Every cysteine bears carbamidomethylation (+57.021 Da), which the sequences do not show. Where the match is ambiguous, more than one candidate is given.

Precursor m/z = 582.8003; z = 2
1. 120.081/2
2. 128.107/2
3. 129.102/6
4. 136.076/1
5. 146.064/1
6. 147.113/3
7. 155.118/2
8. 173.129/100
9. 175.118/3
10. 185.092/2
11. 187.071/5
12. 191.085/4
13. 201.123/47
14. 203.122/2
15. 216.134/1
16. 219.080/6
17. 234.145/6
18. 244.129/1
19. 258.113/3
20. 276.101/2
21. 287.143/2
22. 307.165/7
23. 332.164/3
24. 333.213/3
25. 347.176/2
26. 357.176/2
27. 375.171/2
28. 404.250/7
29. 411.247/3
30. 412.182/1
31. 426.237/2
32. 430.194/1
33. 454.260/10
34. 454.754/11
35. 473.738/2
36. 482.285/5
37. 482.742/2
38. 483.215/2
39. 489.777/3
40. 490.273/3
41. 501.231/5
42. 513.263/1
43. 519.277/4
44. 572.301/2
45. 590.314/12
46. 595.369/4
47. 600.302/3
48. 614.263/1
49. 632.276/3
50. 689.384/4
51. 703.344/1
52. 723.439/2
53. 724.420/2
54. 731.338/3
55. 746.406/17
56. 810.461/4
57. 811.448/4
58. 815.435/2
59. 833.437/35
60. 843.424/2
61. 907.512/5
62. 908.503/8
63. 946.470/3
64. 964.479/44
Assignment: TVMSGVADAVSK [99%]
Mods: none
Chemical formula: C48H85N13O18S
Calculated mass: 1163.5856 Da
Precursor mass error: +0.4 ppm
Intensity explained: 73%
Backbone bonds with an ion: 10 of 11
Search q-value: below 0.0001
Protein match: MN-Alpha2 (A0A1L6V006)
Position in protein: 63-74
Taxon: Dicentrarchus labrax
What each peak is: [(147.113, "y1+ +K"), (234.145, "y2+ +S"), (333.213, "y3+ +V"), (404.250, "y4+ +A"), (519.277, "y5+ +D"), (590.314, "y6+ +A"), (689.384, "y7+ +V"), (746.406, "y8+ +G"), (833.437, "y9+ +S"), (964.479, "y10+ +M"), (482.742, "y10++"), (201.123, "b2+ +TV"), (332.164, "b3+ +M"), (129.102, "y1-H2O+"), (216.134, "y2-H2O+"), (572.301, "y6-H2O+"), (946.470, "y10-H2O+"), (473.738, "y10-H2O++"), (173.129, "a2+"), (187.071, "internal-AD"), (191.085, "internal-MS-CO"), (219.080, "internal-MS"), (244.129, "internal-SGV"), (276.101, "internal-MSG"), (357.176, "internal-VADA"), (375.171, "internal-VMSG")]

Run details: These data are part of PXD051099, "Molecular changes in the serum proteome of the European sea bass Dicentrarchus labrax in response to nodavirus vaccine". The sample was sourced from Dicentrarchus labrax. Conditions of this sample: material: blood serum. The digestion used trypsin. Instrument: Orbitrap Exploris 480.